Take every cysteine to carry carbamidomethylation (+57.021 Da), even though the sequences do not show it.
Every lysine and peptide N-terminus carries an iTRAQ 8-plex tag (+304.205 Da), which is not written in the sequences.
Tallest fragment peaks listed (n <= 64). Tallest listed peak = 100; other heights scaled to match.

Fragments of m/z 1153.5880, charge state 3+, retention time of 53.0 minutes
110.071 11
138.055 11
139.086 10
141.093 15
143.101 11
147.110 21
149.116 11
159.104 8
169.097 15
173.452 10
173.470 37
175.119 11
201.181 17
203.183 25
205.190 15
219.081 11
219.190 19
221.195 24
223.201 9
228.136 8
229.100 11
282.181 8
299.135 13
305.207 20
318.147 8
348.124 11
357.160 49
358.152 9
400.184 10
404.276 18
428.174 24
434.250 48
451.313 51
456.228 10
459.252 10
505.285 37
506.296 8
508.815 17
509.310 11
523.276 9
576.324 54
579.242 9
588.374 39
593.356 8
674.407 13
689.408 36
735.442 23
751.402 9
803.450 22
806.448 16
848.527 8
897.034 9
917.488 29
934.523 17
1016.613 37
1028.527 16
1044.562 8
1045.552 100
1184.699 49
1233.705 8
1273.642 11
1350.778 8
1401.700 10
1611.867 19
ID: EAALNNQPMQVM[Oxidation]AEPSNEPAPALFHK
Certainty: 98%
Formula: C137[13C]14H240N40[15N]2O46S2 | Calculated mass: 3457.7584 Da | Backbone bonds with an ion: 16 of 25 | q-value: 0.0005 | Observed mass: 3457.742 Da | Order not shown by the fragments: P8-M9, V11-E14, P15-E18, P19-A20, P21-A22
Fragment ions:
y1	451.313
y2	588.374
y3	735.442
y4	848.527
y6	1016.613
y6^2+	508.815
y8	1184.699
y12	1611.867
y12^2+	806.448
b1	434.250
b2	505.285
b3	576.324
b4	689.408
b5	803.450
b6	917.488
b7	1045.552
b9	1273.642
b10	1401.700
b7-NH3	1028.527
internal-PA	169.097
internal-PM	229.100
internal-PAL	282.181
internal-PSN	299.135
internal-VM[Oxidation]A	318.147
internal-QPM	357.160
internal-EPSN	428.174
internal-PMQV	456.228
Imm-H	110.071

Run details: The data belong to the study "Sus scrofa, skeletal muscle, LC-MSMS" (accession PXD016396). In terms of species, the sample is from Sus scrofa domesticus. Experimental condition: run type: fraction series; strain: Duroc x Landrace x Large White crossbred; material: longissimus dorsi skeletal muscle; multiplexed diets: control (1.31% lysine), lysine deficiency (0.83% lysine), lysine rescue, pooled reference; fraction: 14. The peptides result from digestion with trypsin. Acquired on Orbitrap Fusion with HCD.